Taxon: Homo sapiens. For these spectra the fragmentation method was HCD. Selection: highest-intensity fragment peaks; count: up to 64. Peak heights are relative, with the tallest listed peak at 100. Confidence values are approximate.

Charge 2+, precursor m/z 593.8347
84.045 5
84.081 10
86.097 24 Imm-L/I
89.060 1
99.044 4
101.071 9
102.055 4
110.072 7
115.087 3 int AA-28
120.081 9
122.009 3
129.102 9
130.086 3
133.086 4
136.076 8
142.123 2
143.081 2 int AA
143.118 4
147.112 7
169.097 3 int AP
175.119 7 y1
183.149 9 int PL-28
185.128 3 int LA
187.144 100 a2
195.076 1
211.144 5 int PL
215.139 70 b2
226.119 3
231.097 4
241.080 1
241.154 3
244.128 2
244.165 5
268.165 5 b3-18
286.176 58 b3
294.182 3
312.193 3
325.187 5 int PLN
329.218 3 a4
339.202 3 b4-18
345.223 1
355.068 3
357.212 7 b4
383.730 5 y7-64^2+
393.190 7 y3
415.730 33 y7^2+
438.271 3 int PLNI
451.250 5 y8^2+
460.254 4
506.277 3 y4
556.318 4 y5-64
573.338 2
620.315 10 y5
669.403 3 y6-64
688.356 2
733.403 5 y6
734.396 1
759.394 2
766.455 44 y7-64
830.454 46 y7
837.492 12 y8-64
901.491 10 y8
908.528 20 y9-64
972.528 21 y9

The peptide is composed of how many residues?
The peptide has 11 residues.

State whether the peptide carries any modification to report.
Yes, modified as follows: oxidation on M10.

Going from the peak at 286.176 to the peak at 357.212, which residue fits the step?
It works out to 71.036, which fits alanine (A) (residue mass 71.037).

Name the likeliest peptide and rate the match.
TLAAPLNIAM[+15.9949]R
Conf.: secure, 99%

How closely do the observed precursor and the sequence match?
That is an error of +0.7 ppm, since the calculated m/z is 593.8343.

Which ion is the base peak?
Ion: a2. m/z: 187.144. Corresponds to the first 2 residues (TL), charge 1+, minus CO.